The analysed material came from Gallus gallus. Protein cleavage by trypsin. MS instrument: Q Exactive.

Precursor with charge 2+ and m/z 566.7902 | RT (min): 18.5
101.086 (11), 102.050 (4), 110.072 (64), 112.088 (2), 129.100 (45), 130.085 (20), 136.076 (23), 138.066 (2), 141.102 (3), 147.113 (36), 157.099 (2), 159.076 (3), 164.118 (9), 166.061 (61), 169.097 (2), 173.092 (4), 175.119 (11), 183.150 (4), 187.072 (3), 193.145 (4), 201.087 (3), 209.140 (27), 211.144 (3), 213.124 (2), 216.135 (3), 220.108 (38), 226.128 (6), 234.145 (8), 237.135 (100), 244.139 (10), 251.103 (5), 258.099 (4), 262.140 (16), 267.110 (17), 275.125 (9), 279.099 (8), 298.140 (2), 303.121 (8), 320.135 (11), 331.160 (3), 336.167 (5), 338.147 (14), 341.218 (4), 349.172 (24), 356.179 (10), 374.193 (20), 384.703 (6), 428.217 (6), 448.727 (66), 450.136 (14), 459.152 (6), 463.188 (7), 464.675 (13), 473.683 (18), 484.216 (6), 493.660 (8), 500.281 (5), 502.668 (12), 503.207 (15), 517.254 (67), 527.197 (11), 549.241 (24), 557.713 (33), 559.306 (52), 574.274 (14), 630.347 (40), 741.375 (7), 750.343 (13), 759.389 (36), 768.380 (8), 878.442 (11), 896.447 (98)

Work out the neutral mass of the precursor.
That works out to 1131.566 Da: (m/z − 1.00728) × 2.

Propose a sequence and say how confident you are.
VHHEAPLSDK, 0.99

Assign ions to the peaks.
immonium H (110.072), y1-NH3 (130.085), int AP-CO (141.102), y1 (147.113), int AP (169.097), int EA-CO (173.092), int PL-CO (183.150), int EA (201.087), a2 (209.140), int PL (211.144), b2 (237.135), y2 (262.140), int HE (267.110), int HH (275.125), int EAP (298.140), int HEA-H2O (320.135), y3-H2O (331.160), b6^2 (336.167), int HEA (338.147), y3 (349.172), b3-H2O (356.179), b3 (374.193), y8^2 (448.727), y9^2 (517.254), y5 (559.306), b5 (574.274), y6 (630.347), y7-H2O (741.375), y7 (759.389), y8-H2O (878.442), y8 (896.447)

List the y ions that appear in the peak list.
y1, y2, y3, y5, y6, y7, y8 and y9.

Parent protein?
Calumenin (LOC107050717, A0A8V0X209), residues 28 to 37.

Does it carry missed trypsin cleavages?
The peptide contains none.